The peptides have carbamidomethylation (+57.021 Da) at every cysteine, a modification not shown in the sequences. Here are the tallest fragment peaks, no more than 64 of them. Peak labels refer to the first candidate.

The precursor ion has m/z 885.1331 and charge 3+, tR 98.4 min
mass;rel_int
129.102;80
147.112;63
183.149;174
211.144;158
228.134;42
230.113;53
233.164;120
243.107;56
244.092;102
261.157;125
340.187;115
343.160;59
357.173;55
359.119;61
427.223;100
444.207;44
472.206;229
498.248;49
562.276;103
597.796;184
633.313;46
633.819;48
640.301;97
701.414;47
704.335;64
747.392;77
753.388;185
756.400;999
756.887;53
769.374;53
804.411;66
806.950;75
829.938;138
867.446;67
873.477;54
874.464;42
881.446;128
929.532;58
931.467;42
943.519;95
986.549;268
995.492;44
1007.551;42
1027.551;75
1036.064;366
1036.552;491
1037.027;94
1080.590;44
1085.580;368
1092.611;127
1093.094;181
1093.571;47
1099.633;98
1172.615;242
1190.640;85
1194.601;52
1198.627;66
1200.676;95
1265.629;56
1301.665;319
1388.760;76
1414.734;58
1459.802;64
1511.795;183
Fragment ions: y1 147.112 | y7 701.414 | y9 929.532 | y10 986.549 | y11 1099.633 | y12 1200.676 | y14 1388.760 | y15 1459.802 | y17++ 829.938 | y20++ 1007.551 | b4 472.206 | b6 640.301 | b7 753.388 | b8 881.446 | b9 995.492 | b9++ 498.248 | b10++ 562.276 | b11 1194.601 | b11++ 597.796 | b12 1265.629 | b12++ 633.313 | y1-H2O 129.102 | b15-NH3++ 769.374 | internal AAS 230.113 | b12++ isotope 633.819
Sequence: REDAPAIQNQAASTTLGDIDALAALK, probability 99%
Modifications: none
Molecular formula: C112H189N33O41
Calculated mass: 2652.3719 Da
Explained intensity: 30%

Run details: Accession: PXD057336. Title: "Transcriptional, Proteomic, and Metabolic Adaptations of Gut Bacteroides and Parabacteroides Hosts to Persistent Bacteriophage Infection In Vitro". The sample was digested using trypsin. How were the spectra acquired? On Orbitrap Exploris 480, using HCD.